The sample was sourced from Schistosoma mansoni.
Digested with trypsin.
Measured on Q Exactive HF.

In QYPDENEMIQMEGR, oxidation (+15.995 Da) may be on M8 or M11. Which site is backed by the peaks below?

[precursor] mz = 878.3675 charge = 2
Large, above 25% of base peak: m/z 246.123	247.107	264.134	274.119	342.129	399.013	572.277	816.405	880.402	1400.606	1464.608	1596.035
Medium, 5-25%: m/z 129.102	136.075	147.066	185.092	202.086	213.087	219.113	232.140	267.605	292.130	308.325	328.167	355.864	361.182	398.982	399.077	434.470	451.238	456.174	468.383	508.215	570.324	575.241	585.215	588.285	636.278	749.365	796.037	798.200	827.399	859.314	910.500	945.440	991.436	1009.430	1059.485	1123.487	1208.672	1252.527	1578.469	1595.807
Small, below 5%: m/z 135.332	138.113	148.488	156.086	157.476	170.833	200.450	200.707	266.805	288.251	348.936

There is a fit between y4 at 508.215, y5 at 636.278 and y6 at 749.365 and M11, and none between y4 at 508.215, y5 at 636.278 and y6 at 749.365 and M8. The location is M11: QYPDENEMIQM[+15.9949]EGR.

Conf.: 99%
Ion assignments: 232.14 = y2 +GR, 361.18 = y3 +E, 508.22 = y4 +M[+15.9949], 636.28 = y5 +Q, 749.37 = y6 +I, 880.40 = y7 +M, 1009.43 = y8 +E, 1123.49 = y9 +N, 1252.53 = y10 +E, 1464.61 = y12 +PD, 292.13 = b2 +QY, 572.28 = y5-64, 816.41 = y7-64, 945.44 = y8-64, 991.44 = y8-18, 1059.49 = y9-64, 1400.61 = y12-64, 274.12 = b2-18, 859.31 = b7-17, 264.13 = a2, 342.13 = internal PDE, 456.17 = internal PDEN, 585.22 = internal PDENE, 136.08 = immonium Y